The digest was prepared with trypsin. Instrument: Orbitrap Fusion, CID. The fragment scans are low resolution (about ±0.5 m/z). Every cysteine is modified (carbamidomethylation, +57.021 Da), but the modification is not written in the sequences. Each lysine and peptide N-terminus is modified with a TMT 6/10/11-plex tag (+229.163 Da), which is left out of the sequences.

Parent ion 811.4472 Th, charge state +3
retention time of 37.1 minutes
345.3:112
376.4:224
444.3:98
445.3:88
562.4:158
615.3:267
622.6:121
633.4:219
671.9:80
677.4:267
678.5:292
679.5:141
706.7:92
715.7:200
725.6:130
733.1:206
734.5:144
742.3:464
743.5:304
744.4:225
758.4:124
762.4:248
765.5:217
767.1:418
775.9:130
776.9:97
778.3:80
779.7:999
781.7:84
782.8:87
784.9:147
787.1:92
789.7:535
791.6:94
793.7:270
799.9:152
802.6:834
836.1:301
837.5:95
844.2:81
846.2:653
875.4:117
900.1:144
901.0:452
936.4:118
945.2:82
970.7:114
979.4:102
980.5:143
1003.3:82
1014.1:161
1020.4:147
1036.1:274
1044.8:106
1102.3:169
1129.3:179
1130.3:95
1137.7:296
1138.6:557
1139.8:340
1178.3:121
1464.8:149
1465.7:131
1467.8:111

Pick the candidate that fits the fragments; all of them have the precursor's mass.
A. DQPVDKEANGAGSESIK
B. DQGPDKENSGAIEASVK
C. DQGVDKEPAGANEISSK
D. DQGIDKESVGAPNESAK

Choice B, DQGPDKENSGAIEASVK.

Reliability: secure
Peak labels: 345.3 = b1 | 376.4 = y1 | 562.4 = y3 | 615.3 = y4-H2O or b7++ | 633.4 = y4 | 671.9 = b8++ | 715.7 = b9++ | 742.3 = b5 | 762.4 = y5 | 779.7 = b11++ | 836.1 = b12++ | 846.2 = y12++ | 875.4 = y6 | 936.4 = b14++ | 970.7 = b15-H2O++ | 979.4 = b15++ | 980.5 = y15++ | 1044.8 = y16++